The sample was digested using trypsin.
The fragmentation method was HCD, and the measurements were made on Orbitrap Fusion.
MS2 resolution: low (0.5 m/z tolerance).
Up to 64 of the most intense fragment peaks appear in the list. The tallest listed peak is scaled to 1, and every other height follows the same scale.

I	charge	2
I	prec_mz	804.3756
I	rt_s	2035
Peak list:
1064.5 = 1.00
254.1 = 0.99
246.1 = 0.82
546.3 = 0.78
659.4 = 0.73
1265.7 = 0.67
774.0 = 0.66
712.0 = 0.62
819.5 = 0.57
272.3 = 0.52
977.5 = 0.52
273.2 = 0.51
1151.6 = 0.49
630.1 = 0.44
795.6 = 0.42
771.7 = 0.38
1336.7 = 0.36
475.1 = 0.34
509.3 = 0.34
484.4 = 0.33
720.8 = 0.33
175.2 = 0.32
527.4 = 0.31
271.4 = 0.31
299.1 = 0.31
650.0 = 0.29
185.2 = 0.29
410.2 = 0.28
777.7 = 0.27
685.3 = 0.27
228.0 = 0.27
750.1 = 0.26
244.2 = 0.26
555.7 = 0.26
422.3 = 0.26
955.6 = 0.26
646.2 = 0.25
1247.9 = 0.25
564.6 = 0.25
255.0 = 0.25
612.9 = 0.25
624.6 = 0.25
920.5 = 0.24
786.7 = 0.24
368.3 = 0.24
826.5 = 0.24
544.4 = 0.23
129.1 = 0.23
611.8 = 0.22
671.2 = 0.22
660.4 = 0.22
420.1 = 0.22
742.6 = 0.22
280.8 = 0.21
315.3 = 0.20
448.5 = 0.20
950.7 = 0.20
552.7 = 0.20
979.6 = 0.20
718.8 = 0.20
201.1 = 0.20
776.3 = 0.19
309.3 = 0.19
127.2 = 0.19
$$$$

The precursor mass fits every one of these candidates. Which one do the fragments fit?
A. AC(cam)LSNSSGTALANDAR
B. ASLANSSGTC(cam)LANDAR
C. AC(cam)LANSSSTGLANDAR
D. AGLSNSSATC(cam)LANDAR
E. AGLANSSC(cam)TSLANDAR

B

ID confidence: confident
Peak labels:
1064.5  y10
254.1  b3-H2O
246.1  y2
546.3  y5
659.4  y6
1265.7  y12
819.5  y7
272.3  b3
977.5  y9
1151.6  y11
795.6  precursor-H2O^2+
1336.7  y13
175.2  y1
527.4  b6-NH3
244.2  a3
920.5  y8
544.4  b6
660.4  y6 13C
315.3  a4